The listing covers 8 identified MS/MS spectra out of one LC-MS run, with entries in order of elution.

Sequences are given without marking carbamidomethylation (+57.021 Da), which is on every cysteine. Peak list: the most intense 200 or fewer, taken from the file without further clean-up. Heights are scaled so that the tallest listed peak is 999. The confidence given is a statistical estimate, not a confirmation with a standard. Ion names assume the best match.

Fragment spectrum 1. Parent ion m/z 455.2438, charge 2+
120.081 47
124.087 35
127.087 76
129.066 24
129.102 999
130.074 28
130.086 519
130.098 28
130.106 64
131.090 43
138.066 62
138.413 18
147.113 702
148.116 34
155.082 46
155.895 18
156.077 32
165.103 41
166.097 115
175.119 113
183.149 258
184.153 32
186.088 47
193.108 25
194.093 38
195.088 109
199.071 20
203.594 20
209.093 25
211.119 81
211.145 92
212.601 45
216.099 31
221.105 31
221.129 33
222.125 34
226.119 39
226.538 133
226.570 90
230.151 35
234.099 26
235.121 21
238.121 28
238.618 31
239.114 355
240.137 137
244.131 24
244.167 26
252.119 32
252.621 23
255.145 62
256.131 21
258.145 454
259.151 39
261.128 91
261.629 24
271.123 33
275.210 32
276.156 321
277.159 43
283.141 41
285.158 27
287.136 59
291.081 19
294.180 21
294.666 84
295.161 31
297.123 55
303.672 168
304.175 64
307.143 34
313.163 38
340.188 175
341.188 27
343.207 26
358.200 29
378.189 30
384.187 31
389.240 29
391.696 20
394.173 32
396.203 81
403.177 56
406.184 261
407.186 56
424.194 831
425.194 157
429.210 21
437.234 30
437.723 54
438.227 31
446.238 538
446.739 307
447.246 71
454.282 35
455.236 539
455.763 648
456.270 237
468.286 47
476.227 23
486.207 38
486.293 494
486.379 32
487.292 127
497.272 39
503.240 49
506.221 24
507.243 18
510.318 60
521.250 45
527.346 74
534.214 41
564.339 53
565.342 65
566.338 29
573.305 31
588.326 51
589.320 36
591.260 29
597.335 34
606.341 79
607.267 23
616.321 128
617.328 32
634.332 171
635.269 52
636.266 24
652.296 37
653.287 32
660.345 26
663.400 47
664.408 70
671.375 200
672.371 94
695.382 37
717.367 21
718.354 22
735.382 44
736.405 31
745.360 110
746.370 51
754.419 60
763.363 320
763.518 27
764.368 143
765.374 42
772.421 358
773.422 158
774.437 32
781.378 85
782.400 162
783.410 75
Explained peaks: 147.11 [y1+]; 276.16 [y2+]; 389.24 [y3+]; 486.29 [y4+]; 671.38 [y6+]; 772.42 [y7+]; 239.11 [b2+]; 424.19 [b4+]; 212.60 [b4++]; 521.25 [b5+]; 261.13 [b5++]; 634.33 [b6+]; 129.10 [y1-H2O+]; 130.09 [y1-NH3+]; 258.15 [y2-H2O+]; 468.29 [y4-H2O+]; 221.11 [b2-H2O+]; 406.18 [b4-H2O+]; 203.59 [b4-H2O++]; 503.24 [b5-H2O+]; 252.12 [b5-H2O++]; 616.32 [b6-H2O+]; 745.36 [b7-H2O+]; 211.12 [a2+]; 606.34 [a6+]; 446.24 [precursor-H2O++]; 183.15 [int(PI-CO)]; 186.09 [int(GQ)]; 211.15 [int(PI)]; 226.12 [int(QP)]; 283.14 [int(GQP)]; 287.14 [int(TGQ)]; 340.19 [int(PIE)]; 384.19 [int(TGQP)]; 131.09 [y1-NH3+ M+1]; 148.12 [y1+ M+1]; 184.15 [int(PI-CO) M+1]; 252.62 [b5-H2O++ M+1]; 259.15 [y2-H2O+ M+1]; 261.63 [b5++ M+1]; 277.16 [y2+ M+1]; 341.19 [int(PIE) M+1]; 407.19 [b4-H2O+ M+1]; 425.19 [b4+ M+1]; 446.74 [precursor-H2O++ M+1]; 487.29 [y4+ M+1]; 617.33 [b6-H2O+ M+1]; 746.37 [b7-H2O+ M+1]; 773.42 [y7+ M+1]
Candidates, best first:
- HTGQPIEK, probability 99%
Mass error: +1.6 ppm
From protein: ATP-dependent Clp protease proteolytic subunit (clpP, H9UD66)
Another precursor seems to contribute: MRDMTKK (2+, m/z 455.24): 275.21 [y2+]; 403.18 [b3+]; 534.21 [b4+]; 635.27 [b5+]; 763.36 [b6+]

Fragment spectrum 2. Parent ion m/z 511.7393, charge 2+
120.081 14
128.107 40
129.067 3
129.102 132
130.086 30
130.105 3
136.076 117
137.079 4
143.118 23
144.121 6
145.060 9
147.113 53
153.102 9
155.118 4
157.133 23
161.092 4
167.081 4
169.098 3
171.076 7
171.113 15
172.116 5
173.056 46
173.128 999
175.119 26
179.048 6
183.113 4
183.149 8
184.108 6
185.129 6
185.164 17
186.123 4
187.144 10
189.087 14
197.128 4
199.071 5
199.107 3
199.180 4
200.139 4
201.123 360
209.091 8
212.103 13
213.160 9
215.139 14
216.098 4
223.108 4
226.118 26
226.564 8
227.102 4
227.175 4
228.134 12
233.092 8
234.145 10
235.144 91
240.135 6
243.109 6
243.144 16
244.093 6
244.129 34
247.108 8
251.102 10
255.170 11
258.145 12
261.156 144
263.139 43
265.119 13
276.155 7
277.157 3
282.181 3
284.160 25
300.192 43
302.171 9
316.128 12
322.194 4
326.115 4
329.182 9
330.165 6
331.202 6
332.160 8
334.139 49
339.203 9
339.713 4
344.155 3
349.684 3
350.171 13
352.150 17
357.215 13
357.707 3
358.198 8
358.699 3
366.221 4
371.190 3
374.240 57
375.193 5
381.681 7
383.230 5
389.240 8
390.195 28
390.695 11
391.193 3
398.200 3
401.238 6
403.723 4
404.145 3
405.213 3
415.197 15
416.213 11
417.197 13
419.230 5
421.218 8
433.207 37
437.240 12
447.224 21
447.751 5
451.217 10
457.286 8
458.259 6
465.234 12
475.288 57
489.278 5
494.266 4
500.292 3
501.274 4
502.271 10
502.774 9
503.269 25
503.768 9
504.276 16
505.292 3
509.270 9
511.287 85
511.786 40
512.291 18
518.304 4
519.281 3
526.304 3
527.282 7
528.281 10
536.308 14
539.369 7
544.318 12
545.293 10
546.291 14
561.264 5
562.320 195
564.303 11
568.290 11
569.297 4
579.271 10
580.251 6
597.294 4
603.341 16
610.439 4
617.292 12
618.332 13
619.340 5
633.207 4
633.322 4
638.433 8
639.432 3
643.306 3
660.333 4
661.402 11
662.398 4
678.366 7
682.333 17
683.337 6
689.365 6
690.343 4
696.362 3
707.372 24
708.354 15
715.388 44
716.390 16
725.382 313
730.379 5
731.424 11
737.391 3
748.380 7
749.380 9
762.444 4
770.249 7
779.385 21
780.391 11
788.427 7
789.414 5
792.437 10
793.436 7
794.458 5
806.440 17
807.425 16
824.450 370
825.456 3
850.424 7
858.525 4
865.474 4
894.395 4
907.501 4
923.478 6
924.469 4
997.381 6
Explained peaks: 175.12 [y1+]; 421.22 [y3+]; 568.29 [y4+]; 682.33 [y5+]; 779.39 [y6+]; 390.20 [y6++]; 850.42 [y7+]; 173.06 [b2+]; 244.09 [b3+]; 618.33 [y5-CH4SO+]; 715.39 [y6-CH4SO+]; 358.20 [y6-CH4SO++]; 381.68 [y6-NH3++]; 417.20 [y7-NH3++]; 145.06 [a2+]; 216.10 [a3+]; 120.08 [imm(F)]; 358.70 [y6-CH4SO++ M+1]; 390.70 [y6++ M+1]; 391.19 [y6++ M+2]; 569.30 [y4+ M+1]; 619.34 [y5-CH4SO+ M+1]; 683.34 [y5+ M+1]; 716.39 [y6-CH4SO+ M+1]; 780.39 [y6+ M+1]
Candidates, best first:
- DGAPNFVM(ox)R, probability 90%
Mass error: -1.0 ppm
From protein: Cupin domain-containing protein (Ferpe_1251, H9UCU3)

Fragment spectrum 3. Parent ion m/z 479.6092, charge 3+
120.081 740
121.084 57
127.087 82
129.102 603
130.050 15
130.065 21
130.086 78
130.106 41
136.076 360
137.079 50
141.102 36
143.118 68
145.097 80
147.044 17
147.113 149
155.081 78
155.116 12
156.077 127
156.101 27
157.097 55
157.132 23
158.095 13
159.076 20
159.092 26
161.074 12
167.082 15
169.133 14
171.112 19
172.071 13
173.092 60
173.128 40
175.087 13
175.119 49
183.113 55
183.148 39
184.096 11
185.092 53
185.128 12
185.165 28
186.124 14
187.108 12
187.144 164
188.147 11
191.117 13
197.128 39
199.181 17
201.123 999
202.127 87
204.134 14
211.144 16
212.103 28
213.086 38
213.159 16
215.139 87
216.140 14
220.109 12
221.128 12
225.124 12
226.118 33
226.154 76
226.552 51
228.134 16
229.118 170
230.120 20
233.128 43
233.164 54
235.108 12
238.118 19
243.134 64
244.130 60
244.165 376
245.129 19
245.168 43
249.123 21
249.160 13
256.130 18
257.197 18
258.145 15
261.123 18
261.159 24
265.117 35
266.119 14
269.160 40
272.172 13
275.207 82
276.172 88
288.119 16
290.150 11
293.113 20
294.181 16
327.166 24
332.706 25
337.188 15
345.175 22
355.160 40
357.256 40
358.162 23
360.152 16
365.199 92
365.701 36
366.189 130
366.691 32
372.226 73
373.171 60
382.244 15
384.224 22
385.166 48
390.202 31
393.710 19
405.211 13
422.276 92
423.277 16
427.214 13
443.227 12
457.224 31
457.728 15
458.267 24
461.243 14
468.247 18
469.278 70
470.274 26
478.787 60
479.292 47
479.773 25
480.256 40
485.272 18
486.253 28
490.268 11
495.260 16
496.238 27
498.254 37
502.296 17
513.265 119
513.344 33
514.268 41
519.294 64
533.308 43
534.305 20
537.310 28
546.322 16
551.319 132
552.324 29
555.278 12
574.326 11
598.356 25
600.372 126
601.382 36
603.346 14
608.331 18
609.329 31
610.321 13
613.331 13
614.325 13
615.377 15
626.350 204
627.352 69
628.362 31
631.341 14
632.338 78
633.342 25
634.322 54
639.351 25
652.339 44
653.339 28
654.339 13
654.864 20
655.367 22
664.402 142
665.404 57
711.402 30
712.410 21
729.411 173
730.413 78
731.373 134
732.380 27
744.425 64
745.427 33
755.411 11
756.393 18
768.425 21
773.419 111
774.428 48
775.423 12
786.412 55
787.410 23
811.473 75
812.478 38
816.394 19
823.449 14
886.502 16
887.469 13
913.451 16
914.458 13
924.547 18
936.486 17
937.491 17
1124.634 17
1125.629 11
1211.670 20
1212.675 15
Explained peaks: 147.11 [y1+]; 275.21 [y2+]; 422.28 [y3+]; 551.32 [y4+]; 664.40 [y5+]; 332.71 [y5++]; 811.47 [y6+]; 924.55 [y7+]; 1124.63 [y9+]; 1211.67 [y10+]; 654.86 [y11++]; 226.15 [b2+]; 157.10 [b3++]; 384.22 [b4+]; 513.27 [b5+]; 626.35 [b6+]; 773.42 [b7+]; 886.50 [b8+]; 129.10 [y1-H2O+]; 130.09 [y1-NH3+]; 257.20 [y2-H2O+]; 533.31 [y4-H2O+]; 495.26 [b5-H2O+]; 496.24 [b5-NH3+]; 609.33 [b6-NH3+]; 755.41 [b7-H2O+]; 756.39 [b7-NH3+]; 485.27 [a5+]; 598.36 [a6+]; 745.43 [a7+]; 238.12 [int(PSA-H2O)]; 256.13 [int(PSA)]; 288.12 [int(SAE)]; 390.20 [int(ELF)]; 405.21 [int(EFK)]; 498.25 [int(PSAEL)]; 120.08 [imm(F)]; 121.08 [imm(F) M+1]; 423.28 [y3+ M+1]; 514.27 [b5+ M+1]; 552.32 [y4+ M+1]; 627.35 [b6+ M+1]; 655.37 [y11++ M+1]; 665.40 [y5+ M+1]; 774.43 [b7+ M+1]; 812.48 [y6+ M+1]; 1125.63 [y9+ M+1]; 1212.68 [y10+ M+1]
Candidates, best first:
- KPSAELFLEFKK, probability 99%
Mass error: -1.2 ppm
From protein: Radical SAM protein YgiQ (Ferpe_0790, H9UBL3)
Another precursor seems to contribute: DIPDFPQK (2+, m/z 480.25): 229.12 [b2+]; 372.23 [y3+]; 519.29 [y4+]; 634.32 [y5+]; 731.37 [y6+]

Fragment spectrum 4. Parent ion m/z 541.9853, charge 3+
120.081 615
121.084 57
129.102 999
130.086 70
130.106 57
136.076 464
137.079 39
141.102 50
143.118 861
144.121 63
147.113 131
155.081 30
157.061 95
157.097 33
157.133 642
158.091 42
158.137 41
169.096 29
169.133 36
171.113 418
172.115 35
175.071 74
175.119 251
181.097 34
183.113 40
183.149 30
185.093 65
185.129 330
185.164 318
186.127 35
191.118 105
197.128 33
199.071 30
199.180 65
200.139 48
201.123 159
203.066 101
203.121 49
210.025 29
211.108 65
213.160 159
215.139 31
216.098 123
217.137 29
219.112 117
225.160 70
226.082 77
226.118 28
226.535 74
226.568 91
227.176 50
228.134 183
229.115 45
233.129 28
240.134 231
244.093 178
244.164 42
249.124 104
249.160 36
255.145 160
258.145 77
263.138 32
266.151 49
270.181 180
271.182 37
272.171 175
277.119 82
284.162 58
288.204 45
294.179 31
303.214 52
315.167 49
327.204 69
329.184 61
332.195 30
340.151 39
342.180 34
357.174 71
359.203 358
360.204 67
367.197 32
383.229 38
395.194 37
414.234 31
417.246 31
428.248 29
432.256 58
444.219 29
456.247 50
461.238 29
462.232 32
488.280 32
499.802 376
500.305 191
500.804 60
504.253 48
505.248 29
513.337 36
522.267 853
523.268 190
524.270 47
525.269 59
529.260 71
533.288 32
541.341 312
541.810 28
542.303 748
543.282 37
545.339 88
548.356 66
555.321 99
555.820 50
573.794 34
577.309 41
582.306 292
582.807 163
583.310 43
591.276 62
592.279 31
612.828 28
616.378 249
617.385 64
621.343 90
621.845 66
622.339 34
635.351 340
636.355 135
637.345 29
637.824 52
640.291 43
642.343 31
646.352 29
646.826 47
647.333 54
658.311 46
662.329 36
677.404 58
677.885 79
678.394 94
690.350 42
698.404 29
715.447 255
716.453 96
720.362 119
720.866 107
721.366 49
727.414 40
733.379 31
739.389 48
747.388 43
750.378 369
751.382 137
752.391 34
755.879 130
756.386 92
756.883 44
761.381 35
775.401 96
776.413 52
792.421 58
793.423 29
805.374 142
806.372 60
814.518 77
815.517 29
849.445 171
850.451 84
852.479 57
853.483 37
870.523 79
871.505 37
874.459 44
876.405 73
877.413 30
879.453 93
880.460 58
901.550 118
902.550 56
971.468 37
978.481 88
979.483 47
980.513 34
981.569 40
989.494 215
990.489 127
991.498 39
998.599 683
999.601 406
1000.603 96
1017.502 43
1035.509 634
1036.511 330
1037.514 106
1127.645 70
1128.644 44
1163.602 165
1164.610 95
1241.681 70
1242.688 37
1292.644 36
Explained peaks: 147.11 [y1+]; 303.21 [y2+]; 432.26 [y3+]; 545.34 [y4+]; 616.38 [y5+]; 715.45 [y6+]; 814.52 [y7+]; 901.55 [y8+]; 998.60 [y9+]; 499.80 [y9++]; 1127.65 [y10+]; 1241.68 [y11+]; 621.34 [y11++]; 677.89 [y12++]; 727.41 [y13++]; 171.11 [b2+]; 270.18 [b3+]; 129.10 [y1-H2O+]; 130.09 [y1-NH3+]; 981.57 [y9-NH3+]; 555.32 [y10-H2O++]; 612.83 [y11-NH3++]; 792.42 [b8-H2O+]; 143.12 [a2+]; 266.15 [int(PSV-H2O)]; 284.16 [int(PSV)]; 327.20 [int(VLN)]; 357.17 [int(LNE)]; 383.23 [int(PSVV)]; 456.25 [int(VLNE)]; 130.11 [y1-H2O+ M+1]; 144.12 [a2+ M+1]; 172.12 [b2+ M+1]; 271.18 [b3+ M+1]; 500.31 [y9++ M+1]; 500.80 [y9++ M+2]; 555.82 [y10-H2O++ M+1]; 617.39 [y5+ M+1]; 621.85 [y11++ M+1]; 716.45 [y6+ M+1]; 793.42 [b8-H2O+ M+1]; 815.52 [y7+ M+1]; 902.55 [y8+ M+1]; 999.60 [y9+ M+1]; 1000.60 [y9+ M+2]; 1128.64 [y10+ M+1]; 1242.69 [y11+ M+1]
Candidates, best first:
- GIVLNEPSVVAIERK, probability 99%
Mass error: -0.9 ppm
Another precursor seems to contribute: LAFEKGEVDIYSPR (3+, m/z 541.95): 175.12 [y1+]; 185.13 [b2+]; 272.17 [y2+]; 332.20 [b3+]; 359.20 [y3+]; 461.24 [b4+]; 522.27 [y4+]; 635.35 [y5+]; 646.35 [b6+]; 750.38 [y6+]; 775.40 [b7+]; 849.45 [y7+]; 989.49 [b9+]; 1035.51 [y9+]; 1163.60 [y10+]; 1292.64 [y11+]

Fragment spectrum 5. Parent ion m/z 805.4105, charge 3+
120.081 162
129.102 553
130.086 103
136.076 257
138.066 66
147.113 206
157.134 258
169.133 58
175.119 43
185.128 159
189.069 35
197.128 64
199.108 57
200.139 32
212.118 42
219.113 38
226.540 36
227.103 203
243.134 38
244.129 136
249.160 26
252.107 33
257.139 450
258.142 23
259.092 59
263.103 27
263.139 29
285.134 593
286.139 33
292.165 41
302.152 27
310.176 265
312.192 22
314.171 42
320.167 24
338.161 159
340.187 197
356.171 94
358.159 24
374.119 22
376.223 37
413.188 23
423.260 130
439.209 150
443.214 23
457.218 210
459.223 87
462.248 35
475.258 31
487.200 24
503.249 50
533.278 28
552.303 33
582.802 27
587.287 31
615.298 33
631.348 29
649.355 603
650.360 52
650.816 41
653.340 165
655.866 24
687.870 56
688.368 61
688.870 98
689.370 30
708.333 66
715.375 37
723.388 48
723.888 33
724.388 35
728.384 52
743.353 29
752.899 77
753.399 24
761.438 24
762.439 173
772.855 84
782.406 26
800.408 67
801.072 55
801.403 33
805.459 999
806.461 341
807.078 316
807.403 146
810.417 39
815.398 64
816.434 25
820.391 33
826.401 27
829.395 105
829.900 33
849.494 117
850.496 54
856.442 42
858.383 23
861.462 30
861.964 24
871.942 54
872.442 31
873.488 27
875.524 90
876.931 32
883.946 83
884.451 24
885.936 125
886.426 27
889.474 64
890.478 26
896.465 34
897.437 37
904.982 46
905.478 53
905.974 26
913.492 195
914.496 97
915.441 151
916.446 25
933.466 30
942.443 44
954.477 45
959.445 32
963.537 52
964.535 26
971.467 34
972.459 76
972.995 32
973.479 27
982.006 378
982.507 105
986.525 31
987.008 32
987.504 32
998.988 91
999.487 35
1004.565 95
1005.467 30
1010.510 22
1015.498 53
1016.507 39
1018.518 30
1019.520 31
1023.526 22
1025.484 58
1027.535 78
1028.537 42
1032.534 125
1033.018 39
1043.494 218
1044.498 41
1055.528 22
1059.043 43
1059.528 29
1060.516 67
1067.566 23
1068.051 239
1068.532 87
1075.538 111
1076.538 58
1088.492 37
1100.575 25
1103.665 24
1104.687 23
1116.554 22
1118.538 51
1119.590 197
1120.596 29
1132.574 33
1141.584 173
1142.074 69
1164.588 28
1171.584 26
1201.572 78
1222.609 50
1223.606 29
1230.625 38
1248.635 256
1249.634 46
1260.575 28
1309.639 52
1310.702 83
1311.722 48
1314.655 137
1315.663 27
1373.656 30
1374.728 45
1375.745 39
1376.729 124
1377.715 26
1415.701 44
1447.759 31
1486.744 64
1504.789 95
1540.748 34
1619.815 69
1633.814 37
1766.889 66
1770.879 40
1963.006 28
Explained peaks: 175.12 [y1+]; 816.43 [y7+]; 913.49 [y8+]; 1027.54 [y9+]; 1164.59 [y10+]; 582.80 [y10++]; 1374.73 [y12+]; 687.87 [y12++]; 723.39 [y13++]; 861.46 [y15++]; 904.98 [y16++]; 185.13 [b2+]; 314.17 [b3+]; 443.21 [b4+]; 849.49 [y8-CH4SO+]; 896.47 [y8-NH3+]; 963.54 [y9-CH4SO+]; 1010.51 [y9-NH3+]; 655.87 [y12-CH4SO++]; 157.13 [a2+]; 136.08 [imm(Y)]; 688.37 [y12++ M+1]; 688.87 [y12++ M+2]; 689.37 [y12++ M+3]; 723.89 [y13++ M+1]; 724.39 [y13++ M+2]; 850.50 [y8-CH4SO+ M+1]; 861.96 [y15++ M+1]; 905.48 [y16++ M+1]; 905.97 [y16++ M+2]; 914.50 [y8+ M+1]; 964.54 [y9-CH4SO+ M+1]; 1028.54 [y9+ M+1]
Candidates, best first:
- ALEEYSYLAPLHNPPNIM(ox)GIR, probability 90%
Mass error: -0.1 ppm
From protein: Acetate kinase (ackA, H9UAT5)

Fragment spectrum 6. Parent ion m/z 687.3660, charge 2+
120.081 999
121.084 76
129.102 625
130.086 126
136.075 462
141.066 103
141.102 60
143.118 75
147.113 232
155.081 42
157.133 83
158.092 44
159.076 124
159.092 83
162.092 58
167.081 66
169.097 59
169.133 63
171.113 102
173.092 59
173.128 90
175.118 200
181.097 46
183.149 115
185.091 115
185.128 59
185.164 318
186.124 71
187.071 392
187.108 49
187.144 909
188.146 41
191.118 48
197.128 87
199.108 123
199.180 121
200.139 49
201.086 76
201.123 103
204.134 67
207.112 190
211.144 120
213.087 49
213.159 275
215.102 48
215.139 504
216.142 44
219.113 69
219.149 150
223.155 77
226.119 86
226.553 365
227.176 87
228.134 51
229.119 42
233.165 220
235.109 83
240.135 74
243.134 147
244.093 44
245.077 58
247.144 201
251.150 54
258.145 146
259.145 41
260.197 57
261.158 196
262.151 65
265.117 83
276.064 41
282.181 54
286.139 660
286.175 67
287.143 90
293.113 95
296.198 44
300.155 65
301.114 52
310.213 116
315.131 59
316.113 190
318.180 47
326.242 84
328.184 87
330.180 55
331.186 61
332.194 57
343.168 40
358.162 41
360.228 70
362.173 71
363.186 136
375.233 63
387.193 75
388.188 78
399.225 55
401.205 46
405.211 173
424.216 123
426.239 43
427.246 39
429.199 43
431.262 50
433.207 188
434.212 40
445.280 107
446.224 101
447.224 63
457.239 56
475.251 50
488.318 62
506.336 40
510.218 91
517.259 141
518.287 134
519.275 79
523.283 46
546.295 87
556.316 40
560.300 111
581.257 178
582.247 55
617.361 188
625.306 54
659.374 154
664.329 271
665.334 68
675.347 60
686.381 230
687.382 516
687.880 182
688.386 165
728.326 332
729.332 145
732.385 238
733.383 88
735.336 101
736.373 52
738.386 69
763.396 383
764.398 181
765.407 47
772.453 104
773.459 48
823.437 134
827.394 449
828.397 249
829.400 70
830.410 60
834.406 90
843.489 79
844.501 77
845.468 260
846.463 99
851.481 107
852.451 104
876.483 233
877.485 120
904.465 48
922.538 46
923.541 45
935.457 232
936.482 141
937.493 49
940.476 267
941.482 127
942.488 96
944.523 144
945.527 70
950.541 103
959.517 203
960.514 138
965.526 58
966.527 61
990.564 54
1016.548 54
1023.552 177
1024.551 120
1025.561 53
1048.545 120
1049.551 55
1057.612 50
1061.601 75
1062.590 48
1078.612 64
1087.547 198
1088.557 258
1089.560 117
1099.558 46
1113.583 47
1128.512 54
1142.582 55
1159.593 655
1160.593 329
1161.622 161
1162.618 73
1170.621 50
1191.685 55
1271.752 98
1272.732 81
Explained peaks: 175.12 [y1+]; 262.15 [y2+]; 375.23 [y3+]; 488.32 [y4+]; 617.36 [y5+]; 732.39 [y6+]; 845.47 [y7+]; 959.52 [y8+]; 1088.56 [y9+]; 1159.59 [y10+]; 215.14 [b2+]; 286.18 [b3+]; 158.09 [y1-NH3+]; 197.13 [b2-H2O+]; 187.14 [a2+]; 188.15 [a2+ M+1]; 216.14 [b2+ M+1]; 733.38 [y6+ M+1]; 960.51 [y8+ M+1]; 1089.56 [y9+ M+1]; 1160.59 [y10+ M+1]
Candidates, best first:
- TIAENLDEILSR, probability 99%
Mass error: -1.7 ppm
From protein: Rad50/SbcC-type AAA domain-containing protein (Ferpe_1043, H9UCA7)

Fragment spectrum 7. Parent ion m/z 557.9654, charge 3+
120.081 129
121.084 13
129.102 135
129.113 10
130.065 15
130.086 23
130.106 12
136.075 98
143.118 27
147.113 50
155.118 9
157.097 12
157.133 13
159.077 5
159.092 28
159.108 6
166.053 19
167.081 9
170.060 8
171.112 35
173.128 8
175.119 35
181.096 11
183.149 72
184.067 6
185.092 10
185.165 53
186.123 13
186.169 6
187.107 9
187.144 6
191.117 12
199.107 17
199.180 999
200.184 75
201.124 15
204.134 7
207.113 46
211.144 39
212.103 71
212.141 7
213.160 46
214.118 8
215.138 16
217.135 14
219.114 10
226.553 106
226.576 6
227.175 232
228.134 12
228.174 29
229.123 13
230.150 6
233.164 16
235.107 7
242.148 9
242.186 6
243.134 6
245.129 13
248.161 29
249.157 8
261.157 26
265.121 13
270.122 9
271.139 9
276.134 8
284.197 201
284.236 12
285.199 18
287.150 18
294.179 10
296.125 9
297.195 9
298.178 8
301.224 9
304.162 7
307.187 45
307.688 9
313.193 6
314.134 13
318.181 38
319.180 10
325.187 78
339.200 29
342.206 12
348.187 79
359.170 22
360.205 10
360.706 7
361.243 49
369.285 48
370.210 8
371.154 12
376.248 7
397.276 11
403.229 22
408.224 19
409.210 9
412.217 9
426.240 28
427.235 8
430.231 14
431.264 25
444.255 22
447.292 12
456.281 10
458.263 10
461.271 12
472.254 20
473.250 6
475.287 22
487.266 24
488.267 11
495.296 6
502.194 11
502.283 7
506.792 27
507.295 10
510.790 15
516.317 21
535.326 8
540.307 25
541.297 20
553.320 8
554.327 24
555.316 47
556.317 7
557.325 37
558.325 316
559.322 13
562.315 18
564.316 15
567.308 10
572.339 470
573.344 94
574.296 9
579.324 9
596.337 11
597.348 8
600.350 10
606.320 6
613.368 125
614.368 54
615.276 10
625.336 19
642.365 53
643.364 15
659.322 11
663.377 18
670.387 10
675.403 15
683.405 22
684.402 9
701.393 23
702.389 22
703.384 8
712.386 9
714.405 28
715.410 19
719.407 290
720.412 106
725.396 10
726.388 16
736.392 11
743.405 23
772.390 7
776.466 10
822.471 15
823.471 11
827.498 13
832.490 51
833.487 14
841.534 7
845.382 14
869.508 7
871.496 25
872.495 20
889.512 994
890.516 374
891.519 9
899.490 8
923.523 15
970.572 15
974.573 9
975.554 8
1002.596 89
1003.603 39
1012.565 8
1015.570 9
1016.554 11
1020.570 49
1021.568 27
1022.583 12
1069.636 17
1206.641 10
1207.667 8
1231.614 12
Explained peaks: 175.12 [y1+]; 304.16 [y2+]; 403.23 [y3+]; 516.32 [y4+]; 613.37 [y5+]; 307.19 [y5++]; 714.41 [y6+]; 827.50 [y7+]; 1015.57 [y9+]; 213.16 [b2+]; 845.38 [b8+]; 596.34 [y5-NH3+]; 298.18 [y5-H2O++]; 185.17 [a2+]; 129.11 [imm(R)]; 186.17 [a2+ M+1]; 307.69 [y5++ M+1]; 614.37 [y5+ M+1]; 715.41 [y6+ M+1]
Candidates, best first:
- IVMPSEGMLTPIVER, probability 90%
Mass error: +0.5 ppm
From protein: DUF4912 domain-containing protein (Ferpe_1205, H9UCQ0)
Another precursor seems to contribute: LIGLFPNLTK (2+, m/z 558.34): 147.11 [y1+]; 227.18 [b2+]; 248.16 [y2+]; 284.20 [b3+]; 361.24 [y3+]; 475.29 [y4+]; 572.34 [y5+]; 719.41 [y6+]; 832.49 [y7+]; 889.51 [y8+]; 1002.60 [y9+]

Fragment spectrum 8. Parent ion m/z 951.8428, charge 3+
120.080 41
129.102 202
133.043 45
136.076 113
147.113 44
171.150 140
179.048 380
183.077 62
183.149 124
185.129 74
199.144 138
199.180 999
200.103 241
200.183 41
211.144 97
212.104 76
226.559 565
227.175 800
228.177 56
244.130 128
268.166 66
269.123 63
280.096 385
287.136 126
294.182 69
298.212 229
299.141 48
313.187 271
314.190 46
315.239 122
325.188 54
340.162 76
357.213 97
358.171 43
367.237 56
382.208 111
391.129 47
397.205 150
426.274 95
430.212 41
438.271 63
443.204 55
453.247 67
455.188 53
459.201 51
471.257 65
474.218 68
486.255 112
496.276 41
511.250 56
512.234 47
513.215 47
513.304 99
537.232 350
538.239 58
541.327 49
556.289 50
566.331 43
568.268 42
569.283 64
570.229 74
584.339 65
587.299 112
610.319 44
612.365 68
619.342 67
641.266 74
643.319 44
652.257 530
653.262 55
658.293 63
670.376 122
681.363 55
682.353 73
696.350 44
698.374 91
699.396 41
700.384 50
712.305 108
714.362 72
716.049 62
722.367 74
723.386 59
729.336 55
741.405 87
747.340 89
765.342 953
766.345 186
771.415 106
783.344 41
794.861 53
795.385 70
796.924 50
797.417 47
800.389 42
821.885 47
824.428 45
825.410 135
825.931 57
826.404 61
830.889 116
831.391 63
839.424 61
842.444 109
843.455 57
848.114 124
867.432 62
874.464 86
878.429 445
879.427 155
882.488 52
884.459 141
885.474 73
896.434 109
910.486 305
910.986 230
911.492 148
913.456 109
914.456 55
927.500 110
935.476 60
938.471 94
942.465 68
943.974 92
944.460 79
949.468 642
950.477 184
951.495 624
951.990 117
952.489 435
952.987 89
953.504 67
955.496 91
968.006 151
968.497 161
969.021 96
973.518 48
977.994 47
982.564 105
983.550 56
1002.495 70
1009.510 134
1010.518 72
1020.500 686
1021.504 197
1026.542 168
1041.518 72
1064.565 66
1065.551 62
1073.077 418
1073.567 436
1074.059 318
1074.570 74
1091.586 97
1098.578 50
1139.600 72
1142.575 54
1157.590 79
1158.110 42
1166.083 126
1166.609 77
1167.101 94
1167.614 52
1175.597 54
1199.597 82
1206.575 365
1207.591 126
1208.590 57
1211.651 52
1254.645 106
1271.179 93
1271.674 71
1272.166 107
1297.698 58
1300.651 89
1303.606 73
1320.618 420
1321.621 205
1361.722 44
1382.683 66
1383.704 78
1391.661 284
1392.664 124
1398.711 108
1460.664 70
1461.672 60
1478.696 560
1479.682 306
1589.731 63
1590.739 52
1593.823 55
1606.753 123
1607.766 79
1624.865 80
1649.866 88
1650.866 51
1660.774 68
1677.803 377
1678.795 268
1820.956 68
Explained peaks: 147.11 [y1+]; 294.18 [y2+]; 619.34 [y5+]; 1254.65 [y10+]; 1382.68 [y11+]; 796.92 [y13++]; 1649.87 [y14+]; 910.49 [y16++]; 968.01 [y17++]; 1073.08 [y19++]; 1166.08 [y21++]; 1271.18 [y23++]; 199.14 [b2+]; 313.19 [b3+]; 1091.59 [b11+]; 1166.61 [b22++]; 129.10 [y1-H2O+]; 1064.57 [y19-NH3++]; 1157.59 [y21-NH3++]; 1158.11 [b22-NH3++]; 171.15 [a2+]; 120.08 [imm(F)]; 136.08 [imm(Y)]; 314.19 [b3+ M+1]; 910.99 [y16++ M+1]; 911.49 [y16++ M+2]; 1167.10 [b22++ M+1]; 1271.67 [y23++ M+1]; 1272.17 [y23++ M+2]; 1650.87 [y14+ M+1]
Candidates, best first:
- VVNPLGEPLDGLGPIQYSQTRPVEFK, probability 90%
Mass error: -0.2 ppm
From protein: ATP synthase subunit alpha (atpA, H9UB87)

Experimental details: Derived from Fervidobacterium pennivorans DSM 9078. Experimental condition: strain: DSM 9078; genome: CP003260. The proteins underwent trypsin digestion. For these measurements the instrument was Orbitrap Exploris 480.